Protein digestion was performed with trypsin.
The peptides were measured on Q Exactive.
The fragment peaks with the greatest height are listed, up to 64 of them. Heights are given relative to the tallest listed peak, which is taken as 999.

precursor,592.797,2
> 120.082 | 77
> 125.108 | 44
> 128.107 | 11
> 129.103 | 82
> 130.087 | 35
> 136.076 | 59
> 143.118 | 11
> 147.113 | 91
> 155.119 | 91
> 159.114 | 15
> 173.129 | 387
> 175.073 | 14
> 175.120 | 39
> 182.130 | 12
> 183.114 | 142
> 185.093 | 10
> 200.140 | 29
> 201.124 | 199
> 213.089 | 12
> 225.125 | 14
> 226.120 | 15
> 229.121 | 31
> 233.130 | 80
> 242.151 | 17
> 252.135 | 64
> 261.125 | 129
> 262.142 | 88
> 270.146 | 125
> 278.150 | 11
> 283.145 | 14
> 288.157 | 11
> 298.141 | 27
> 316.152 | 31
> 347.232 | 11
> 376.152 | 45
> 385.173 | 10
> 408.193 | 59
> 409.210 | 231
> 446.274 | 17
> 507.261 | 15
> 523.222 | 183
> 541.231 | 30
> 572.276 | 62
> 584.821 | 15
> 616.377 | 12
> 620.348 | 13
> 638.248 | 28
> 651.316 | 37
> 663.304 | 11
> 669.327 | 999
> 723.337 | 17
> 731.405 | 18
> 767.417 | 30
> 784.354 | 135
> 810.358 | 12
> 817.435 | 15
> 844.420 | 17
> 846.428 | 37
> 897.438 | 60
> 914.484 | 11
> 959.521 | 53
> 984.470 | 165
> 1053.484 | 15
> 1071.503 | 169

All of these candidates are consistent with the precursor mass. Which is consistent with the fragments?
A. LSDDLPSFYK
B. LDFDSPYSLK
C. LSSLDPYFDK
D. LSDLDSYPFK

Option: C; peptide: LSSLDPYFDK. Matching b and y ions: 5 for A, 4 for B, 11 for C and 5 for D.

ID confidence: 99%
Matched peaks:
  147.113 y1 +K
  262.142 y2 +D
  409.210 y3 +F
  572.276 y4 +Y
  669.327 y5 +P
  784.354 y6 +D
  897.438 y7 +L
  984.470 y8 +S
  1071.503 y9 +S
  201.124 b2 +LS
  288.157 b3 +S
  129.103 y1-H2O
  130.087 y1-NH3
  651.316 y5-H2O
  1053.484 y9-H2O
  183.114 b2-H2O
  270.146 b3-H2O
  173.129 a2
  175.073 internal SS
  185.093 internal DP-CO
  213.089 internal DP
  229.121 internal LD
  233.130 internal PY-CO
  261.125 internal PY
  298.141 internal SLD-H2O
  316.152 internal SLD
  376.152 internal DPY
  408.193 internal PYF
  523.222 internal DPYF
  120.082 F immonium
  136.076 Y immonium